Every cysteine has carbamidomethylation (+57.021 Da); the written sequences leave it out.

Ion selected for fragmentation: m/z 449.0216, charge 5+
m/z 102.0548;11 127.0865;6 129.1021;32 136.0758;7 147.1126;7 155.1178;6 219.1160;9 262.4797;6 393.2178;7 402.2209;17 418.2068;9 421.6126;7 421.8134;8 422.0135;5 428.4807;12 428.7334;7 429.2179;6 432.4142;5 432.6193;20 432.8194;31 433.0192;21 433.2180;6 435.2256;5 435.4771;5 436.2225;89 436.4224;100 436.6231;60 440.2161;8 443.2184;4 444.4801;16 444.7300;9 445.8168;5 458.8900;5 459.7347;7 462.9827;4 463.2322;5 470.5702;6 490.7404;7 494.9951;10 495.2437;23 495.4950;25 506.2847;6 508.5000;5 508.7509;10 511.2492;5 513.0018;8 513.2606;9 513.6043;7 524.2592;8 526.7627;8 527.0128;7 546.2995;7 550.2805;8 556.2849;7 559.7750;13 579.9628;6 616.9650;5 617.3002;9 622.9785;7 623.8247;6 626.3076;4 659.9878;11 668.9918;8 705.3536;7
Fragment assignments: 147.1126: y1, 546.2995: y4, 402.2209: y6(2+), 459.7347: y7(2+), 524.2592: y8(2+), 559.7750: y9(2+), 623.8247: y10(2+), 705.3536: y11(2+), 470.5702: y11(3+), 556.2849: y13(3+), 579.9628: y14(3+), 622.9785: y15(3+), 129.1021: y1-H2O, 393.2178: y6-H2O(2+), 440.2161: b4-CH4SO, 511.2492: b5-CH4SO, 219.1160: a2, 436.2225: prec-CH4SO(5+), 102.0548: imm E, 136.0758: imm Y, 436.4224: prec-CH4SO(5+) iso1, 436.6231: prec-CH4SO(5+) iso2
Match: M(ox)VQEAEKYKAEDEKQRDK [secure]
Calculated monoisotopic mass: 2240.0743 Da | Matched intensity: 53% | Bonds covered: 11 of 17 | Source protein: Heat shock cognate 71 kDa protein (HSPA8, P11142) | Location: 518-535 | Taxon: Homo sapiens

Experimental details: Sampled organism(s): Homo sapiens. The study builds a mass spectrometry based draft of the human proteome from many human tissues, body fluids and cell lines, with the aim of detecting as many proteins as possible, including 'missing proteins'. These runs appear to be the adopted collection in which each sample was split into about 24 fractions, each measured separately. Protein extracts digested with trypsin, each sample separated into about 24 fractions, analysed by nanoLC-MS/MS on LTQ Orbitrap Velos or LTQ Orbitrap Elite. Digestion was done with trypsin. How were the ions fragmented? By HCD.